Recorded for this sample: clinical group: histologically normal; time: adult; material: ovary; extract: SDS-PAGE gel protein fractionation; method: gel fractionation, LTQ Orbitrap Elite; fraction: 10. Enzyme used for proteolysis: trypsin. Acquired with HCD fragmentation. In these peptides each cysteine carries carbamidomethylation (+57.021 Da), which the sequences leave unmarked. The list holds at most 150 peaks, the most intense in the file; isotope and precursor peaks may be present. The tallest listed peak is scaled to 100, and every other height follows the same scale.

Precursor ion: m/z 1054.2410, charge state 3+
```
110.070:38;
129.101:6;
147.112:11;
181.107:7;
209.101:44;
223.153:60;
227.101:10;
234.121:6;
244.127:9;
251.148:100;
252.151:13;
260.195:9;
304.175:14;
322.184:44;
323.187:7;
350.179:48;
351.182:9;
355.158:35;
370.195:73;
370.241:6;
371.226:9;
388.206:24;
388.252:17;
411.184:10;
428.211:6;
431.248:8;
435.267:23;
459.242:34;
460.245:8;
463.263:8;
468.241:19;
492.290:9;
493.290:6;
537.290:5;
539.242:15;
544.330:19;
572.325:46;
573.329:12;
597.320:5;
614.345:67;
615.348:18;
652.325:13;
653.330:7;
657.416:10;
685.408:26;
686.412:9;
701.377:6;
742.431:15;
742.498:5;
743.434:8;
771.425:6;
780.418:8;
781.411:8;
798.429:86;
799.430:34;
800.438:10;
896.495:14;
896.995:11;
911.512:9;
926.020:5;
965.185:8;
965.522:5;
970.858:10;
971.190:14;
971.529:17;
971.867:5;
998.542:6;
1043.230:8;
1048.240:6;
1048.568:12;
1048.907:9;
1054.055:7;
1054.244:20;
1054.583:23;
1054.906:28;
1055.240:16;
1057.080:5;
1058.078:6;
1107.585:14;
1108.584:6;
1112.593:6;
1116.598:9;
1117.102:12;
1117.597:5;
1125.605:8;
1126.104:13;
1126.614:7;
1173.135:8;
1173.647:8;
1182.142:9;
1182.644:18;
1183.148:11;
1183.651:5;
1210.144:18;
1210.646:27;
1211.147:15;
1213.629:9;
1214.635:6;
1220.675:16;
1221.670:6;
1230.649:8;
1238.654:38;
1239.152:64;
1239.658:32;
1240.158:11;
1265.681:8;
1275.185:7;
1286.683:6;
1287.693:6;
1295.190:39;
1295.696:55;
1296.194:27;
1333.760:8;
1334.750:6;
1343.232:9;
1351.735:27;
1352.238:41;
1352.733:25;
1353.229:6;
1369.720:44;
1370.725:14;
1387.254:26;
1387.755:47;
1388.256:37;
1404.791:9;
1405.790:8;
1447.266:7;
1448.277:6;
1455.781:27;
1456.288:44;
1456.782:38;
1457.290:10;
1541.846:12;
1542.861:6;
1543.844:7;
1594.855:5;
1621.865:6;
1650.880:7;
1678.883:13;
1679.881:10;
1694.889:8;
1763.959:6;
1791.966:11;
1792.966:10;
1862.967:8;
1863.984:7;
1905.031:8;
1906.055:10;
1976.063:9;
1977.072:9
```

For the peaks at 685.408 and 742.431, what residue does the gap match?
Here the gap is 57.023, a match for glycine (G) with its residue mass of 57.021.

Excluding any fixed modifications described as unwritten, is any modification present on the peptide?
No, there is none to report.

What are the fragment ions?
147.112 [y1+ +K] | 260.195 [y2+ +L] | 388.252 [y3+ +Q] | 614.345 [y5+ +PE] | 701.377 [y6+ +S] | 798.429 [y7+ +P] | 911.512 [y8+ +L] | 998.542 [y9+ +S] | 1112.593 [y10+ +N] | 1213.629 [y11+ +T] | 1369.720 [y13+ +GV] | 1694.889 [y16+ +PLD] | 1210.144 [y22++] | 1238.654 [y23++ +G] | 1295.190 [y24++ +L] | 1351.735 [y25++ +I] | 1455.781 [y27++ +HA] | 970.858 [y27+++] | 251.148 [b2+ +HL] | 388.206 [b3+ +H] | 459.242 [b4+ +A] | 572.325 [b5+ +I] | 685.408 [b6+ +L] | 742.431 [b7+ +G] | 896.495 [b16++] | 1125.605 [b21++] | 1182.142 [b22++ +L] | 129.101 [y1-H2O+] | 370.241 [y3-H2O+] | 371.226 [y3-NH3+] | 597.320 [y5-NH3+] | 780.418 [y7-H2O+] | 1286.683 [y24-NH3++] | 1343.232 [y25-NH3++] | 1447.266 [y27-NH3++] | 370.195 [b3-H2O+] | 1116.598 [b21-H2O++] | 1173.135 [b22-H2O++] | 1265.681 [b24-NH3++] | 223.153 [a2+] | 431.248 [a4+] | 544.330 [a5+] | 657.416 [a6+] | 1048.240 [prec-H2O+++] | 1054.244 [prec+++] | 181.107 [HA-CO internal] | 209.101 [HA internal] | 227.101 [PE internal] | 322.184 [LHA internal] | 355.158 [PEQ internal] | 411.184 [PSPE internal] | 435.267 [LHAI internal] | 468.241 [PEQL internal] | 539.242 [PSPEQ internal] | 652.325 [PSPEQL internal] | 110.070 [Imm-H] | 252.151 [b2+ iso1] | 323.187 [LHA internal iso1] | 460.245 [b4+ iso1] | 573.329 [b5+ iso1] | 615.348 [y5+ iso1] | 653.330 [PSPEQL internal iso1] | 686.412 [b6+ iso1] | 743.434 [b7+ iso1] | 799.430 [y7+ iso1] | 800.438 [y7+ iso2] | 896.995 [b16++ iso1] | 971.190 [y27+++ iso1] | 971.529 [y27+++ iso2] | 971.867 [y27+++ iso3] | 1048.568 [prec-H2O+++ iso1] | 1048.907 [prec-H2O+++ iso2] | 1054.583 [prec+++ iso1] | 1117.102 [b21-H2O++ iso1] | 1117.597 [b21-H2O++ iso2] | 1126.104 [b21++ iso1] | 1126.614 [b21++ iso2] | 1173.647 [b22-H2O++ iso1] | 1182.644 [b22++ iso1] | 1183.148 [b22++ iso2] | 1183.651 [b22++ iso3] | 1210.646 [y22++ iso1] | 1211.147 [y22++ iso2] | 1214.635 [y11+ iso1] | 1239.152 [y23++ iso1] | 1239.658 [y23++ iso2] | 1240.158 [y23++ iso3] | 1295.696 [y24++ iso1] | 1296.194 [y24++ iso2] | 1352.238 [y25++ iso1] | 1352.733 [y25++ iso2] | 1353.229 [y25++ iso3] | 1370.725 [y13+ iso1] | 1456.288 [y27++ iso1] | 1456.782 [y27++ iso2] | 1457.290 [y27++ iso3]

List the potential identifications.
HLHAILGPMLLNRPLDGVTNSLPSPEQLK
Estimated confidence: 99%